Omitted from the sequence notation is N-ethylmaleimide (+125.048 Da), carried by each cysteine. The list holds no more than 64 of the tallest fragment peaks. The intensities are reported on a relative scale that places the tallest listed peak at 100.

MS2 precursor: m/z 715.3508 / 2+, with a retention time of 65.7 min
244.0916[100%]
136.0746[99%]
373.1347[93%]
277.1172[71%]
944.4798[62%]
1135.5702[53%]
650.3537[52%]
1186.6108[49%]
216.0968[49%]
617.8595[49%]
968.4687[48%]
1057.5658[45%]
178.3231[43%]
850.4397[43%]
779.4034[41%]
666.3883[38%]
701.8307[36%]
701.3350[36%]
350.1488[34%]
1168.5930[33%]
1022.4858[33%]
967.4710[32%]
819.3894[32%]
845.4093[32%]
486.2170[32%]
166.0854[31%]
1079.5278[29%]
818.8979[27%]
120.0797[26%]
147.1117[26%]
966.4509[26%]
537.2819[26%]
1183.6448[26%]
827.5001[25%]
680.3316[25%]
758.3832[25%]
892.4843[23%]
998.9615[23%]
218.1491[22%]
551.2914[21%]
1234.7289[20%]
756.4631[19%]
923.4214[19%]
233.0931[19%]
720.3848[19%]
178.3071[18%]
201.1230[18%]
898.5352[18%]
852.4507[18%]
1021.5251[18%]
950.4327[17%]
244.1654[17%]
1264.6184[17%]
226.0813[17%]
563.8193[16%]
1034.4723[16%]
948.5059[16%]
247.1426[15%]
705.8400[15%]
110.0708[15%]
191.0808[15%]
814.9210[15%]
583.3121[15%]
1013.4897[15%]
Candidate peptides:
- NEEIVNSHVIEF	very strong, 99%
Elemental formula: C63H96N16O22; Mass error: -1.0 ppm; Explained intensity: 38%; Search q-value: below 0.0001; Specificity: one end was not made by the enzyme
Explained peaks: b2 (244.0916); b3 (373.1347); y2-H2O (277.1172); y8 (944.4798); b10 (1135.5702); y10 (1186.6108); a2 (216.0968); y9 (1057.5658); y10-H2O (1168.5930); b9 (1022.4858); y7 (845.4093); b4 (486.2170); y1 (166.0854); imm. F (120.0797); b8 (923.4214); b11 (1264.6184); b2-H2O (226.0813); imm. H (110.0708)

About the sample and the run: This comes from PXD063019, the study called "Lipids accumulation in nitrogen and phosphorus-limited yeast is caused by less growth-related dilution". The study's record names Yarrowia lipolytica and Rhodotorula toruloides. The sample: strain: IFO0880; material: cells; method: label-free data-dependent acquisition, Orbitrap Fusion Lumos. Digested with trypsin. The experiment used HCD for fragmentation.